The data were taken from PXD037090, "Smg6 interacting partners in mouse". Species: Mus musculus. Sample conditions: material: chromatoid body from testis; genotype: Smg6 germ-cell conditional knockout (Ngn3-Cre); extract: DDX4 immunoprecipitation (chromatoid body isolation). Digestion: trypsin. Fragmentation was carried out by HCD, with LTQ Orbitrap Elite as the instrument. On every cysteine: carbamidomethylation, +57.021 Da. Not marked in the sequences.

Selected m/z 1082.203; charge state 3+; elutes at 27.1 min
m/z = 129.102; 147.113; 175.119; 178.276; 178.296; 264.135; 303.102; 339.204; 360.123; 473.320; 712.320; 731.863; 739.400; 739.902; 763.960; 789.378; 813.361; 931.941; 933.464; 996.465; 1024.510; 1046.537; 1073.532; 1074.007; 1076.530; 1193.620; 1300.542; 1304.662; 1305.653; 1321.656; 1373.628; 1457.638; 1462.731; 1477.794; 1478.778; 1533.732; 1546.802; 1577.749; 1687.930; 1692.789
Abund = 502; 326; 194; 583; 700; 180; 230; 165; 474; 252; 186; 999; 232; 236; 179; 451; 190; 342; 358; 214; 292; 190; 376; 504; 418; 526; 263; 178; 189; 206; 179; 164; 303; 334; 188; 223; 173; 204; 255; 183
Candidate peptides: {"QAIDKMQMNTNQLTSVHADLCQLCLLAK": 0.60, "something else": 0.40}
Peak annotations: 129.102 is y1-H2O, 147.113 is y1, 1076.530 is precursor-NH3+++, 1304.662 is y11